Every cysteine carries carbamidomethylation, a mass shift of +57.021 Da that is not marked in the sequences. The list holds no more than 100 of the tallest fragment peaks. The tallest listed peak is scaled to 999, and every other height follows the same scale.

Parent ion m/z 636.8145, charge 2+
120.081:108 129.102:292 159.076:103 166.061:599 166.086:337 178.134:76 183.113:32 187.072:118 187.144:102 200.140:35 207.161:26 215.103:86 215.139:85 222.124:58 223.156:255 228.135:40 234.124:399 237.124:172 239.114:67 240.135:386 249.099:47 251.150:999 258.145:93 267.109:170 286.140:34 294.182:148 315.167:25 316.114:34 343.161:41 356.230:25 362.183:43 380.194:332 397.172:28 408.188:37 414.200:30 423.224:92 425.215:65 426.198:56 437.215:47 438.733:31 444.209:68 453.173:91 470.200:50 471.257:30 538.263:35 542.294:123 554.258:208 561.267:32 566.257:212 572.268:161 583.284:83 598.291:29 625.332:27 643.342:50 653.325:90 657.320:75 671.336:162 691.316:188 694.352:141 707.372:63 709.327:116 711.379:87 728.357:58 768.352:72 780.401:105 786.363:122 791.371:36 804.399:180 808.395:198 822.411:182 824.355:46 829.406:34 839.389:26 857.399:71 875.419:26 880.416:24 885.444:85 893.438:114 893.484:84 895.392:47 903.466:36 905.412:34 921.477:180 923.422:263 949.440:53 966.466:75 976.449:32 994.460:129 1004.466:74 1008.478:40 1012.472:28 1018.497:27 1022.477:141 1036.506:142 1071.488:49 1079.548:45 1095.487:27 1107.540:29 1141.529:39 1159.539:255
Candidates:
1) IHEGEKQVDAF (prob. 99%)
Mods: none | Calculated mass: 1271.6146 Da | Precursor error: -0.1 ppm | Matched intensity: 42% | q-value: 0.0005 | Taxon: Caenorhabditis elegans | Measured neutral mass: 1271.614 Da | Order not fixed by the main ion series: none
Peaks accounted for:
- imm. F, 120.081
- y1+, 166.086
- a2+, 223.156
- y2+, 237.124
- b2+, 251.150
- internal VDA, 286.140
- internal GEK, 315.167
- internal EGE, 316.114
- internal QVD, 343.161
- internal KQV, 356.230
- b3-H2O+, 362.183
- b3+, 380.194
- internal QVDA, 414.200
- b4+, 437.215
- internal EGEK, 444.209
- internal HEGE, 453.173
- internal KQVD, 471.257
- a5+, 538.263
- y5-H2O+, 561.267
- b5+, 566.257
- b6+, 694.352
- y6+, 707.372
- b7-H2O+, 804.399
- b7+, 822.411
- y8-H2O+, 875.419
- y8+, 893.438
- a8+, 893.484
- b8-H2O+, 903.466
- b8+, 921.477
- y9-H2O+, 1004.466
- b9-H2O+, 1018.497
- y9+, 1022.477
- b9+, 1036.506
- a10+, 1079.548
- b10+, 1107.540
- y10-H2O+, 1141.529
- y10+, 1159.539

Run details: The sample was prepared from Caenorhabditis elegans. The study asks whether the disordered C-terminal domain of the synaptonemal complex protein SYP-4 carries phosphorylation sites that regulate meiotic crossovers in C. elegans. HA-tagged SYP-4 was immunoprecipitated from meiotic nuclei of synchronised young adults (three biological replicates; two trypsin-digested, one chymotrypsin-digested) and analysed for phosphosites. There are no treatment or genotype comparisons. Conditions of this sample: strain: syp-4::ha(ie29); gfp::cosa-1(meIs8); genotype: HA-tagged SYP-4, GFP-tagged COSA-1; material: meiotic nuclei from germline; time: young adult (48 hours after L1); medium: peptone-enriched nematode growth medium with E. coli OP50; treatment: bait: anti-HA antibody (SYP-4::HA); extract: anti-HA immunoprecipitation, in-gel digestion. For digestion, chymotrypsin was used.